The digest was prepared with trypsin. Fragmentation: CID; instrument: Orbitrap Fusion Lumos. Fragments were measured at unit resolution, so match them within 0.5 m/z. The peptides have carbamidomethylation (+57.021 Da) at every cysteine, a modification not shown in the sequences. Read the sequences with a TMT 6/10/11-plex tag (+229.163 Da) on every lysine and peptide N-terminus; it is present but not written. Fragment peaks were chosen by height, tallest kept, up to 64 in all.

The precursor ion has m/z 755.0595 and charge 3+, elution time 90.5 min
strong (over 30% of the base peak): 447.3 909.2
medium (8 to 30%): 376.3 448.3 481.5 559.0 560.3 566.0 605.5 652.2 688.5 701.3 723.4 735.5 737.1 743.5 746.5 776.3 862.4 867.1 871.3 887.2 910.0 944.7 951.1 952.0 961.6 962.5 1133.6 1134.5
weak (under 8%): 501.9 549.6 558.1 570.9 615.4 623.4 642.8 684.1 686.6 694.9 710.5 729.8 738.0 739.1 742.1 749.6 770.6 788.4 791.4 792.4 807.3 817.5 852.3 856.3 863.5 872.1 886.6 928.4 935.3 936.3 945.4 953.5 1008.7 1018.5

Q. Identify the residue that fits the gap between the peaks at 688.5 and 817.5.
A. Subtraction gives 129.0, which matches the residue mass of glutamate (E) (129.0).

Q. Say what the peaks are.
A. 909.2 is b14²⁺, 447.3 is y2, 944.7 is b15²⁺, 376.3 is y1, 961.6 is b6, 566.0 is y8²⁺, 1133.6 is b8, 448.3 is y2 M+1, 560.3 is y3, 862.4 is b5, 962.5 is b6 M+1, 1134.5 is b8 M+1, 737.1 is y12²⁺, 652.2 is y10²⁺, 688.5 is y4, 701.3 is y11²⁺, 623.4 is y9²⁺, 817.5 is y5, 863.5 is b5 M+1, 791.4 is b4, 1018.5 is b7, 788.4 is b12²⁺

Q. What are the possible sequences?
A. M(ox)EVWAVGDPSEEQLAK, near certain, 99%

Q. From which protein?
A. MTOR-associated protein MEAK7 (MEAK7, Q6P9B6), residues 406 to 421.

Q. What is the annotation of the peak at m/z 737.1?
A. Identity of m/z 737.1: y12²⁺ - the last 12 residues (AVGDPSEEQLAK), charge 2+.